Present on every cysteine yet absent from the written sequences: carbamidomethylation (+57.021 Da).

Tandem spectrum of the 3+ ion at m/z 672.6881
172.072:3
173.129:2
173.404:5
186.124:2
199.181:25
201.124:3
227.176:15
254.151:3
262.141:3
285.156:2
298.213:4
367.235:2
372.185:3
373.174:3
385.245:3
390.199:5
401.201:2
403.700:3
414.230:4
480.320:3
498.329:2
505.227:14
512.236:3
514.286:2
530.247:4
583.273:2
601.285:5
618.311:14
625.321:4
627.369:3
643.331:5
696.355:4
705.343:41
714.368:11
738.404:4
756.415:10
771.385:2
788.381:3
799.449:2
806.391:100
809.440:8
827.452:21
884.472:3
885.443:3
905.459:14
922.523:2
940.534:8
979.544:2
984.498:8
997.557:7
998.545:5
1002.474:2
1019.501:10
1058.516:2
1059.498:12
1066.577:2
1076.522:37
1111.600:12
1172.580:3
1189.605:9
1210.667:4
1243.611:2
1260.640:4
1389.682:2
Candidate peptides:
1. LIASLEEALGNVTSLDQDK	very strong, 99%
Modified residues: none | Monoisotopic mass: 2015.0423 Da | Precursor mass error: +0.1 ppm | Bonds covered: 16 of 18 | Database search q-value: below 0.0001 | From protein: NAD-specific glutamate dehydrogenase (gdhB, A0A0D8FYP6) | Protein's organism: Ferrimicrobium acidiphilum | Precursor neutral mass: 2015.042 Da
Assignments: y2+ = 262.141; y3+ = 390.199; y4+ = 505.227; y5+ = 618.311; y6+ = 705.343; y7+ = 806.391; y7++ = 403.700; y8+ = 905.459; y9+ = 1019.501; y10+ = 1076.522; y11+ = 1189.605; y12+ = 1260.640; y13+ = 1389.682; b2+ = 227.176; b3+ = 298.213; b4+ = 385.245; b5+ = 498.329; b6+ = 627.369; b7+ = 756.415; b8+ = 827.452; b9+ = 940.534; b10+ = 997.557; b11+ = 1111.600; b12+ = 1210.667; y3-H2O+ = 372.185; y3-NH3+ = 373.174; y5-NH3+ = 601.285; y7-H2O+ = 788.381; y9-NH3+ = 1002.474; y10-H2O+ = 1058.516; y10-NH3+ = 1059.498; y10-NH3++ = 530.247; y11-NH3+ = 1172.580; y12-NH3+ = 1243.611; b4-H2O+ = 367.235; b5-H2O+ = 480.320; b7-H2O+ = 738.404; b8-H2O+ = 809.440; b9-H2O+ = 922.523; b10-H2O+ = 979.544; a2+ = 199.181; int(GN) = 172.072; int(SL-CO) = 173.129; int(SL) = 201.124; int(LGN) = 285.156; int(ASLE) = 401.201

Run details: The sample material stems from Ferrimicrobium acidiphilum DSM 19497. Experimental condition: strain: DSM 19497; material: cells. Digestion enzyme: trypsin. The fragmentation method was HCD, and the measurements were made on Orbitrap Fusion.